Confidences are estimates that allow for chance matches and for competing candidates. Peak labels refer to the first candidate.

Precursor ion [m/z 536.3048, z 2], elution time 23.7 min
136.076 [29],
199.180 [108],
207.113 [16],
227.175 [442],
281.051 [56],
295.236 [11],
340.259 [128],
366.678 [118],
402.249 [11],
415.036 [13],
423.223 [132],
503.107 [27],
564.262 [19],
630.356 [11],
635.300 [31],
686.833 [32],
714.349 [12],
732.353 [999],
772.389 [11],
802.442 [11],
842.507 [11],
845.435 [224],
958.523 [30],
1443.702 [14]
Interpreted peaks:
m/z 564.262: y5
m/z 635.300: y6 +A
m/z 732.353: y7 +P
m/z 366.678: y7^2+
m/z 845.435: y8 +L
m/z 423.223: y8^2+
m/z 958.523: y9 +L
m/z 227.175: b2 +IL
m/z 340.259: b3 +L
m/z 714.349: y7-H2O
m/z 199.180: a2
Ranked matches:
1. ILLPASDQSK (confidence 99%)
Formula: C47H82N12O16 | Calculated mass: 1070.5972 Da | Share of listed intensity explained: 90% | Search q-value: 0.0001

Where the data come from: organism=Actinidia chinensis. The sample: material: extracellular vesicles from pollen; treatment: germinated pollen; medium: germination medium (10% sucrose, boric acid, calcium nitrate). Digestion protease: trypsin. Acquired on TripleTOF 6600.